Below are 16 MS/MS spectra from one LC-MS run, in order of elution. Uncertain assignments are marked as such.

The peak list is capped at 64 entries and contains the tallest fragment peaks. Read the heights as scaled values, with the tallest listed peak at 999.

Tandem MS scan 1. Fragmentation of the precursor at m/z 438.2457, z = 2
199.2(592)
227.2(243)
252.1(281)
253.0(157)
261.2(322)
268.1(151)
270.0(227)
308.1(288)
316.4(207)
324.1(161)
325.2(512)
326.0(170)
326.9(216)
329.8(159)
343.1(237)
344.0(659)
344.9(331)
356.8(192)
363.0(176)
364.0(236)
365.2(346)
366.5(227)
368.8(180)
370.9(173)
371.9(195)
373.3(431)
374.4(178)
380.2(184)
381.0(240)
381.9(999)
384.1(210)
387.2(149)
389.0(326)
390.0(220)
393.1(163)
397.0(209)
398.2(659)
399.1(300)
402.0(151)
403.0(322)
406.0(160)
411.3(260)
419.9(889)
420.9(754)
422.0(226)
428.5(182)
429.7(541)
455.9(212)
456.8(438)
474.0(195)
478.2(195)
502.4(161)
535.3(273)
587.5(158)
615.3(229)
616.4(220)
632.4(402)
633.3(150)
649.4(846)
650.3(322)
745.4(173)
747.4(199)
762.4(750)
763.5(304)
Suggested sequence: ILNHHNK
Assignment confidence: 90%
Calculated mass: 874.4773 Da
Annotated peaks:
ion	m/z
y6++	381.9
y5	649.4
y6	762.4
y3	398.2
a2	199.2
y5++	325.2
b6++	365.2
y5 isotope	650.3
y2	261.2
y6 isotope	763.5
y4	535.3
b2	227.2
b5	615.3
b4	478.2
y3-H2O	380.2
y6-NH3	745.4

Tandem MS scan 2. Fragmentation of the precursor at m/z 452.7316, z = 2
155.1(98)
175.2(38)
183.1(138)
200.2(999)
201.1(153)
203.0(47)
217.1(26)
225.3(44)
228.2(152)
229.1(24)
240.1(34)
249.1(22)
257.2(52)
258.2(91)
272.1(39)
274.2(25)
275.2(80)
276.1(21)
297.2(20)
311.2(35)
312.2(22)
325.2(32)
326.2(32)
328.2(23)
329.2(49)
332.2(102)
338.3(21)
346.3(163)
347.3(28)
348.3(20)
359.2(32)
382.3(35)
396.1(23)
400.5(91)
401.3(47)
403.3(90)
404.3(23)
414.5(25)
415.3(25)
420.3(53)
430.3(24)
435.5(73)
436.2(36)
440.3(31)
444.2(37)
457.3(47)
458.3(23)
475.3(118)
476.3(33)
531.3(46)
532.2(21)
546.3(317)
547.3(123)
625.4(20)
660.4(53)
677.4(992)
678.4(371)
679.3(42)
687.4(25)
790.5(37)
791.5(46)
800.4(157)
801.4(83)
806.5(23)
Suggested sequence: NIMAEAQK
Assignment confidence: 95%
Calculated mass: 903.4484 Da
Annotated peaks:
ion	m/z
a2	200.2
y6	677.4
y6 isotope	678.4
y5	546.3
y3	346.3
b2	228.2
y5 isotope	547.3
y4	475.3
y2-NH3	258.2
y2	275.2
y2-H2O	257.2
y3-NH3	329.2
y4-H2O	457.3
a5	531.3
y7	790.5
y4 isotope	476.3
b3	359.2
b4	430.3
y3-H2O	328.2

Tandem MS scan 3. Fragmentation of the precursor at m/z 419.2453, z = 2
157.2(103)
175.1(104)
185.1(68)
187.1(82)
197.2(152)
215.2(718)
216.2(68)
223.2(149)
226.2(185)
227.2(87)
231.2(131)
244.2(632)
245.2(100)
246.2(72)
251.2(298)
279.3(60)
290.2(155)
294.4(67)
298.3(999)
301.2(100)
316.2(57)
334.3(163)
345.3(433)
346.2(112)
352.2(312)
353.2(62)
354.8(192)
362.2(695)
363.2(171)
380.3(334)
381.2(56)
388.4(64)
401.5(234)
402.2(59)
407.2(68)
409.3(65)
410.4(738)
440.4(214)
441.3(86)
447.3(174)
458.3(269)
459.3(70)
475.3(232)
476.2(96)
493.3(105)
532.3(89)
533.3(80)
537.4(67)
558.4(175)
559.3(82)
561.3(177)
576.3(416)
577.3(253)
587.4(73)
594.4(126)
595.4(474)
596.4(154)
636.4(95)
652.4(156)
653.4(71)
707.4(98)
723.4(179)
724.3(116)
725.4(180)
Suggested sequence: EIHLTPK
Assignment confidence: 98%
Calculated mass: 836.4756 Da
Annotated peaks:
ion	m/z
y5++	298.3
parent-H2O++	410.4
a2	215.2
b3-H2O	362.2
y2	244.2
y5	595.4
y3	345.3
b5-H2O	576.3
b3	380.3
a3	352.2
y4	458.3
b4-H2O	475.3
y4-H2O	440.4
y6++	354.8
y2-H2O or b2-NH3	226.2
b3-H2O isotope	363.2
y5 isotope	596.4
b5	594.4
b4	493.3
b4-H2O isotope	476.2
y4 isotope	459.3
b3 isotope	381.2

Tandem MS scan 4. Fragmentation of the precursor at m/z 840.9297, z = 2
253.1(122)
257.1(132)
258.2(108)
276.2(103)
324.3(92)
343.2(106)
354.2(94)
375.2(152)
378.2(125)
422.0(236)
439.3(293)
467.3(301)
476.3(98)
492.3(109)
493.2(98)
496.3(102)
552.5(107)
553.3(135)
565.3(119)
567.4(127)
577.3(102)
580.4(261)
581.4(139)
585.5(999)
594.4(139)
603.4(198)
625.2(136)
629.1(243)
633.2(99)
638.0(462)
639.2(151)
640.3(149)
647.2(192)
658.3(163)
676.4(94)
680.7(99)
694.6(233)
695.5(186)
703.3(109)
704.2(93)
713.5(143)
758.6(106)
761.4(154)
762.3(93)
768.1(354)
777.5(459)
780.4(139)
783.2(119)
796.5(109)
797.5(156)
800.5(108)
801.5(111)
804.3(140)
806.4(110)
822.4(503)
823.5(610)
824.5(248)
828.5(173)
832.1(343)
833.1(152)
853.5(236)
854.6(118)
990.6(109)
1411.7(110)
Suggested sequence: LRPEEIDHNTSIEK
Assignment confidence: 95%
Calculated mass: 1679.8479 Da
Annotated peaks:
ion	m/z
b11-H2O++	638.0
b13++	768.1
parent-H2O++	832.1
b7	853.5
y7	828.5
b5	625.2
b2-NH3	253.1
b7 isotope	854.6
y12	1411.7
b8	990.6
y2	276.2
y5	577.3
b4	496.3
y4	476.3

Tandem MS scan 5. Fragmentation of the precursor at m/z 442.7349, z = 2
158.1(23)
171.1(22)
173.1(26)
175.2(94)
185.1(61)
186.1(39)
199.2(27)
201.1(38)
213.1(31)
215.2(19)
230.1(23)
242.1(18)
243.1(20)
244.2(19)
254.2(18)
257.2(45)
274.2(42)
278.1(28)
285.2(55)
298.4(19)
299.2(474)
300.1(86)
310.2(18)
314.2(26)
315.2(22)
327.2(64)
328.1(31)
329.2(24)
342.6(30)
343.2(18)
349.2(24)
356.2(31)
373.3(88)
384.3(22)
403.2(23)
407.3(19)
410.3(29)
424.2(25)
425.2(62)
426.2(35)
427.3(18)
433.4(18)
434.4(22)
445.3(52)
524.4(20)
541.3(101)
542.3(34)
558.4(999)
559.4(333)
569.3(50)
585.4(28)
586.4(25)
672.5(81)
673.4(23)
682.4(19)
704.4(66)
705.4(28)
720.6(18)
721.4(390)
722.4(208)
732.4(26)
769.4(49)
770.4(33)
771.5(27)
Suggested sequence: none found

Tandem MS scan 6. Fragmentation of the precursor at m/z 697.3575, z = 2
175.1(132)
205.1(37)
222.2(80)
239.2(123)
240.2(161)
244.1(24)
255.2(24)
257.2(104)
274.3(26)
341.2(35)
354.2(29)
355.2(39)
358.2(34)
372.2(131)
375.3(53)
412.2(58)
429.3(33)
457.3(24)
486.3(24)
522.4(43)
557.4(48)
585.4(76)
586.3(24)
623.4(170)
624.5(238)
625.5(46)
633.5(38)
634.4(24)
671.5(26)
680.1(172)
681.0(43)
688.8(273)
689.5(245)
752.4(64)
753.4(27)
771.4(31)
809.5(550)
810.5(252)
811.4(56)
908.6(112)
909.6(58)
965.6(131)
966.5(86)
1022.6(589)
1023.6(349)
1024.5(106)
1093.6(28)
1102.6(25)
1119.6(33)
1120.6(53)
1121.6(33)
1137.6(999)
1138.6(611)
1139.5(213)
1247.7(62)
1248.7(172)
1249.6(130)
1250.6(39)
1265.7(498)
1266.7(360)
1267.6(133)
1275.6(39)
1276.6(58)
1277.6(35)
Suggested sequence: none found

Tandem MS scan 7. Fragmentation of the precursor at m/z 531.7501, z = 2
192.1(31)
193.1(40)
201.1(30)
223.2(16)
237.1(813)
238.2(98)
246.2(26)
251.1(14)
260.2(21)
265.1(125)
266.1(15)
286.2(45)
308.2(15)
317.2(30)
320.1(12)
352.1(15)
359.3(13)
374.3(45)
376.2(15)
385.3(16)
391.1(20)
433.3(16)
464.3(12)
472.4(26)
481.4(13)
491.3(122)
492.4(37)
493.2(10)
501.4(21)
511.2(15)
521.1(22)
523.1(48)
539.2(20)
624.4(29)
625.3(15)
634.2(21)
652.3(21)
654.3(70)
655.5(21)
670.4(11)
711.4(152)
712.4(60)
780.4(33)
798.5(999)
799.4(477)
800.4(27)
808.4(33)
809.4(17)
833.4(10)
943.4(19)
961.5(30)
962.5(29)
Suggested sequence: unassigned

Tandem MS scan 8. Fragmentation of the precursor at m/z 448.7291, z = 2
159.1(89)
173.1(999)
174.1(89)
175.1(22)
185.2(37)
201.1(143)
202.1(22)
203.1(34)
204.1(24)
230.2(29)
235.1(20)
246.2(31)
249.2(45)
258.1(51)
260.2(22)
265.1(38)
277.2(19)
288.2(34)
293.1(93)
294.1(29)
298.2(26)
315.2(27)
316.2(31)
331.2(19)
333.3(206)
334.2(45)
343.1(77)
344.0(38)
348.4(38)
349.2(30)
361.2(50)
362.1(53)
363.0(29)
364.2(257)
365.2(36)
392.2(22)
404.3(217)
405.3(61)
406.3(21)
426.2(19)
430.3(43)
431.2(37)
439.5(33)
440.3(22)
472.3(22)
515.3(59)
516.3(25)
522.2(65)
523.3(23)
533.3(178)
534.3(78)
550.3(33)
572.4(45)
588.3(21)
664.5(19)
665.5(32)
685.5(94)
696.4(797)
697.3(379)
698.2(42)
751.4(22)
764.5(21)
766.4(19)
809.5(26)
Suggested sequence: SLYEAWK
Assignment confidence: 85%
Not ruled out: none of these - 15%
Calculated mass: 895.4440 Da
Annotated peaks:
ion	m/z
a2	173.1
y5	696.4
y5 isotope	697.3
b3	364.2
y3	404.3
y2	333.3
y4	533.3
b2	201.1
imm. W	159.1
y4 isotope	534.3
y4-H2O	515.3
b3 isotope	365.2
y2-NH3	316.2
y2-H2O	315.2
y6	809.5

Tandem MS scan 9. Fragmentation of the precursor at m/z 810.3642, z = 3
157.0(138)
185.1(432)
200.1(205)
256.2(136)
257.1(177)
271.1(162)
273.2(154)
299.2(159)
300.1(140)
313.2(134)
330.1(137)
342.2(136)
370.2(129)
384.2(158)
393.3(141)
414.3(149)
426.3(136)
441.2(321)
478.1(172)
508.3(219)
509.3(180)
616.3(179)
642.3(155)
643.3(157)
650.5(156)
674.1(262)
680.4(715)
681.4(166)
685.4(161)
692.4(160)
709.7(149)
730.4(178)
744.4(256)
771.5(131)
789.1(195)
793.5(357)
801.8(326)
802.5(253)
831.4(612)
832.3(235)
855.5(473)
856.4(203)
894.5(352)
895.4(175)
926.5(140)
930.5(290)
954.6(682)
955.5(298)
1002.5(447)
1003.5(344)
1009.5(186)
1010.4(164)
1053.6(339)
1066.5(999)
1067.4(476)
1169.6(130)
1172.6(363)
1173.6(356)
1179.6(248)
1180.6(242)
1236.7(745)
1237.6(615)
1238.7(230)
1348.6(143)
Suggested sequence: TSRPYSYVVDDSEVSTSDMYK
Assignment confidence: 99%
Calculated mass: 2428.0740 Da
Annotated peaks:
ion	m/z
b8	954.6
y7	831.4
b7	855.5
b9	1053.6
y3	441.2
b8 isotope	955.5
y8	930.5
y6	744.4
y7 isotope	832.3
b7 isotope	856.4
b8++	478.1
b6	692.4
y5	643.3
b11++	642.3
a4	414.3
a8	926.5

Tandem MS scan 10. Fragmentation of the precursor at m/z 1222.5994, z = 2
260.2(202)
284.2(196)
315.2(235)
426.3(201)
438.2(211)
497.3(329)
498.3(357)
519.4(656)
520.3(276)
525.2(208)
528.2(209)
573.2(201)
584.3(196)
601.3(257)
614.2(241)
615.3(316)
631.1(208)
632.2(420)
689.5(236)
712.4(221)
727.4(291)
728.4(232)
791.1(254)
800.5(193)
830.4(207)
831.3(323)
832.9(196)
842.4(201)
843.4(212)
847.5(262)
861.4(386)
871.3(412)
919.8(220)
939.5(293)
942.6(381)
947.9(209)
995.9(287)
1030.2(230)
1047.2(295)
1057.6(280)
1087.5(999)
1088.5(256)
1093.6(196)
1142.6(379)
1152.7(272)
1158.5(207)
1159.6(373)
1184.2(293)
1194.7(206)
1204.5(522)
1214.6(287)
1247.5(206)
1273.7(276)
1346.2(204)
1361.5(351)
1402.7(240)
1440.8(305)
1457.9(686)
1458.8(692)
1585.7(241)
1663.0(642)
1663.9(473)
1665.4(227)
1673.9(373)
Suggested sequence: unassigned

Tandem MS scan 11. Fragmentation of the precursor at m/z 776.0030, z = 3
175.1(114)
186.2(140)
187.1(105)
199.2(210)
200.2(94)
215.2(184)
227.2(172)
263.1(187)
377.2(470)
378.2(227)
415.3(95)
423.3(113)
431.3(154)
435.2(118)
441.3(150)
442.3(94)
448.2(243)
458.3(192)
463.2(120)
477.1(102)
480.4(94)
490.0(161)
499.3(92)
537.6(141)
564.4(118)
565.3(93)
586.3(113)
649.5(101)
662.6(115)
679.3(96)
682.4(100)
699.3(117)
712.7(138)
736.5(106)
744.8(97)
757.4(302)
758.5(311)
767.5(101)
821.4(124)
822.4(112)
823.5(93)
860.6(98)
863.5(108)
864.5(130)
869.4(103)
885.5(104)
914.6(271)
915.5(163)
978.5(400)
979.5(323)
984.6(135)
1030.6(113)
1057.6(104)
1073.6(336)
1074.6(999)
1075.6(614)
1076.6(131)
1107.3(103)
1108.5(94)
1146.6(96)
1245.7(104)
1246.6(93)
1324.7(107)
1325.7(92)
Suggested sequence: no reliable match

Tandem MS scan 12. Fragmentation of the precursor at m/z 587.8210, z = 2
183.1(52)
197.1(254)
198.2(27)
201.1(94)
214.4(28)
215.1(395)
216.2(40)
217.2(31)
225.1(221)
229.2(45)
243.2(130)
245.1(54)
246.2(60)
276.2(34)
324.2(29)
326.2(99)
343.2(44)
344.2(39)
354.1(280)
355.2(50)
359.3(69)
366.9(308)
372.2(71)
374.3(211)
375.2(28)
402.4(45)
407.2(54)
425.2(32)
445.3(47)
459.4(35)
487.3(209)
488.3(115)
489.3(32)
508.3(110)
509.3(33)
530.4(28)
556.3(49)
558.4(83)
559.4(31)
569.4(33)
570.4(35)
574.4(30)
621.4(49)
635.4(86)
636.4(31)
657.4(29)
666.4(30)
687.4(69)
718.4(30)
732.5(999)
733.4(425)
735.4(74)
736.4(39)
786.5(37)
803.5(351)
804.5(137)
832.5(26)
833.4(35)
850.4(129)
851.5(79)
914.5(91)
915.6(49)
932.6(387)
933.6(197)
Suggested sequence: ELEAPFEIVK
Assignment confidence: 99%
Calculated mass: 1173.6281 Da
Annotated peaks:
ion	m/z
y6	732.5
y6 isotope	733.4
a2	215.1
y8	932.6
y7	803.5
y6++	366.9
b3-H2O	354.1
b2-H2O	225.1
y8 isotope	933.6
y7 isotope	804.5
b2	243.2
y4	488.3
y8-H2O	914.5
y5	635.4
b3	372.2
y3	359.3
b6	687.4
y2	246.2
b3-H2O isotope	355.2
y2-NH3	229.2
y7-NH3	786.5
y4 isotope	489.3
b4-H2O	425.2
y5 isotope	636.4

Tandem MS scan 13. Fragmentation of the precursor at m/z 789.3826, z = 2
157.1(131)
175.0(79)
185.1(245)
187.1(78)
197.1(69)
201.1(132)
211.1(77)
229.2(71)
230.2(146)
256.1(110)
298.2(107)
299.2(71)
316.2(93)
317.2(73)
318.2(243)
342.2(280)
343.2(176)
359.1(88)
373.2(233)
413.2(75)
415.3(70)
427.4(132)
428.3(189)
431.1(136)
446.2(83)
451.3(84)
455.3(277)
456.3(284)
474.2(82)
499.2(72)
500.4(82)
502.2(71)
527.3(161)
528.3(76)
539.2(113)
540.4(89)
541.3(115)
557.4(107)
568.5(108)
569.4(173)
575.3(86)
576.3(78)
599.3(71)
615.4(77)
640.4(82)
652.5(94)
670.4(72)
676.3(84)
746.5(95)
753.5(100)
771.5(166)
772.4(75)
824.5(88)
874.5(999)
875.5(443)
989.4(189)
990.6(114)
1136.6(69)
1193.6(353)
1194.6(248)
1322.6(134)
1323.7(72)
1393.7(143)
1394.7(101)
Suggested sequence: LAAEGFDPYYLYR
Assignment confidence: 95%
Calculated mass: 1576.7562 Da
Annotated peaks:
ion	m/z
y6	874.5
y6 isotope	875.5
y9	1193.6
y9 isotope	1194.6
b2	185.1
y7	989.4
y11	1393.7
y10	1322.6
y1-H2O or a2	157.1
y7 isotope	990.6
b3	256.1
y11 isotope	1394.7
y3	451.3
y1	175.0
y10 isotope	1323.7
y8	1136.6

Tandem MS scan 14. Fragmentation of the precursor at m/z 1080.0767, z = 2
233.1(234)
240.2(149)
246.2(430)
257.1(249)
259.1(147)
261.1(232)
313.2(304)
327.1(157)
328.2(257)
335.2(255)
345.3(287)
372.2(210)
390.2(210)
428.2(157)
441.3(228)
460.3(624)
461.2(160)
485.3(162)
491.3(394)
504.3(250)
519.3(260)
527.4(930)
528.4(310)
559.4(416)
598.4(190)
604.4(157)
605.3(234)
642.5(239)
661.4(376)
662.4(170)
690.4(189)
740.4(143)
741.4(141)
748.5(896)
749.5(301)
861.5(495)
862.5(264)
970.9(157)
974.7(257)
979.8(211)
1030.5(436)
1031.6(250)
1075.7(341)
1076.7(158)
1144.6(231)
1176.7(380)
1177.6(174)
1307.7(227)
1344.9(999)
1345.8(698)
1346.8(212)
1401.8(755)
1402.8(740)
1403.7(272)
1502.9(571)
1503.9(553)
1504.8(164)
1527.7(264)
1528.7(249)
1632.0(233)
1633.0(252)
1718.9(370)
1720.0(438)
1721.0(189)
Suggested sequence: none found

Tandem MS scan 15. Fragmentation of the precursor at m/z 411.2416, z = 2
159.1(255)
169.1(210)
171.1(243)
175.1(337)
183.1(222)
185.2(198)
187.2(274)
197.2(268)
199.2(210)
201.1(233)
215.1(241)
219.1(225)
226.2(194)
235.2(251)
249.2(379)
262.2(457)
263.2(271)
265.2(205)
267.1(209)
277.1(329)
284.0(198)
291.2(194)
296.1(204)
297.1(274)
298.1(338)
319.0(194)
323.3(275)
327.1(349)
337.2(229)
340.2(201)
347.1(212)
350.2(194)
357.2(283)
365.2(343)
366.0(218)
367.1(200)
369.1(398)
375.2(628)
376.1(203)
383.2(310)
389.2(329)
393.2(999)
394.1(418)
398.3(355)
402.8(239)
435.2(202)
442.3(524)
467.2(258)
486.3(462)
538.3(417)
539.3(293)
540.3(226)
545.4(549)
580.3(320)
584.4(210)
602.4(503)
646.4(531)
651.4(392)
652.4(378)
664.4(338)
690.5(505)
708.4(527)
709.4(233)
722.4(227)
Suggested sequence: unknown

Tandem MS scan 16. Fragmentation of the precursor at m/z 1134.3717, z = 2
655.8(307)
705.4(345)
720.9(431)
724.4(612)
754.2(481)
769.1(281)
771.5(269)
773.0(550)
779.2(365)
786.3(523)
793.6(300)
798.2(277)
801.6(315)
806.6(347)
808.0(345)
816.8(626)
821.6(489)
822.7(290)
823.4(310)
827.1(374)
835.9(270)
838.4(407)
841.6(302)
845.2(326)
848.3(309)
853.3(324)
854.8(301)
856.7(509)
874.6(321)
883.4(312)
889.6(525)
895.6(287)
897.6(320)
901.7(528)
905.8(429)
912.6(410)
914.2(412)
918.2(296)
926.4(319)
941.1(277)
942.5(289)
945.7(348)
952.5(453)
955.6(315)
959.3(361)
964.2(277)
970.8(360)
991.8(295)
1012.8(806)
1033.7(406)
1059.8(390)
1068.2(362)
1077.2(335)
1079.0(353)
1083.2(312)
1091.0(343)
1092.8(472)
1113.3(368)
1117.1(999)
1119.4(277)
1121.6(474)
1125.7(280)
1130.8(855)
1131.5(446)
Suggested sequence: not identified

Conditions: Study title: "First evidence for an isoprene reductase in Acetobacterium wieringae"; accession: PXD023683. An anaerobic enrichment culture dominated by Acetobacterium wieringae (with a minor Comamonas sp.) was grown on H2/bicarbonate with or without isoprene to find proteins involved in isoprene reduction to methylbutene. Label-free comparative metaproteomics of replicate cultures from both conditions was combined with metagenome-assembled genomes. Digestion was done with trypsin. Which instrument and fragmentation? Orbitrap Fusion Lumos and HCD. Fragment tolerance: 0.5 m/z.